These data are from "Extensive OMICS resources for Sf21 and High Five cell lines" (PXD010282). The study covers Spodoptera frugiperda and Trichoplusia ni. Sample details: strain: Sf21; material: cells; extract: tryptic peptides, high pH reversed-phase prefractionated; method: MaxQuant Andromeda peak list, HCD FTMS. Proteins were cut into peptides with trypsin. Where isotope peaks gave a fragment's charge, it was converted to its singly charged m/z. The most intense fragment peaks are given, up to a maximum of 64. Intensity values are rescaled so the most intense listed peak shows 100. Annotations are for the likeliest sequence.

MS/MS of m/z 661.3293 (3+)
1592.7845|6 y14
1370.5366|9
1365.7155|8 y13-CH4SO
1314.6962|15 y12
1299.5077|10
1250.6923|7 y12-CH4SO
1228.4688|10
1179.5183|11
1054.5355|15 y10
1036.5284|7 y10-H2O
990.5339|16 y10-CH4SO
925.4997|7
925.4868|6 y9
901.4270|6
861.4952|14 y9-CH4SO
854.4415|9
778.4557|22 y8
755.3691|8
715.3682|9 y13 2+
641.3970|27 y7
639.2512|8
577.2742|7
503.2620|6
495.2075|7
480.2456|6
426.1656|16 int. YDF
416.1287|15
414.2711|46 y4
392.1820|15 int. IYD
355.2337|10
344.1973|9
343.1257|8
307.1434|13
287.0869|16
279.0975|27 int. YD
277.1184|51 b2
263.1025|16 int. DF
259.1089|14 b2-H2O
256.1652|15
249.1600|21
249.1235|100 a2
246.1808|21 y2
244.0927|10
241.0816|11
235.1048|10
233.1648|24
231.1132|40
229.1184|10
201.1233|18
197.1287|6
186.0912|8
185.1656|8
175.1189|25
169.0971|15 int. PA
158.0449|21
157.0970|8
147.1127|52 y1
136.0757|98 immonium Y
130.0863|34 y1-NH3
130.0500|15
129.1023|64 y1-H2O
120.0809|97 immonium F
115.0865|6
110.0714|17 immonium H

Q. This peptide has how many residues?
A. The peptide is 17 residues long.

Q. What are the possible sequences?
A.
* EFIYDFIEM[+15.9949]HGGLPAVK, near certain, 99%

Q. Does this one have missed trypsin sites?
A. No missed cleavages.

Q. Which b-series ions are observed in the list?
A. b2.

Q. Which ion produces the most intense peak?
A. That peak, m/z 249.1235, is a2: the first 2 residues (EF), charge 1+, minus CO.

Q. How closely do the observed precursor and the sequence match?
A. +0.3 ppm, based on a calculated m/z of 661.3291.